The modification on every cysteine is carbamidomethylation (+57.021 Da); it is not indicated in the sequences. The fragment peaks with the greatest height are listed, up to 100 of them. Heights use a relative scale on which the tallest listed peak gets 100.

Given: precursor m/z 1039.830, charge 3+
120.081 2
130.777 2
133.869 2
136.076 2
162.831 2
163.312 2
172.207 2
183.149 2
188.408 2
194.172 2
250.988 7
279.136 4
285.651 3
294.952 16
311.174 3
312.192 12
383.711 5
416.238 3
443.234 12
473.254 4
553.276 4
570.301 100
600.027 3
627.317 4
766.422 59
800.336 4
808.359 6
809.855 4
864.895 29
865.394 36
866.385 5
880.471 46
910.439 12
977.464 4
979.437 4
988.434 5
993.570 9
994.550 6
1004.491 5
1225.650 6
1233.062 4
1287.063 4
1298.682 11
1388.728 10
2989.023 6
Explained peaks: 136.08: imm Y, 285.65: y6^2, 311.17: int NPV, 312.19: b3, 383.71: y8^2, 443.23: b4, 473.25: y5, 553.28: y6-17, 570.30: y6, 627.32: b6, 766.42: y8, 880.47: y9, 910.44: b9, 979.44: b10-18, 1225.65: y12
Possible identities:
* TPIMPSPADSTNSSDNIYTMINPVPPGGSR isolated at M+1 [90%]
Calculated mass: 3115.4591 Da; Cleavages seen: 9 of 29; Source protein: Single-stranded DNA-binding protein 3 (SSBP3, Q9BWW4); Protein's organism: Homo sapiens; Measured neutral mass: 3116.468 Da (M+1 peak); Stretches of unproven order: T1-I3, P5-S6, P7-D9, S10-Y18, T19-I21, P23-V24, P26-R30

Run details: The sample comes from Homo sapiens. Which fragmentation method? HCD.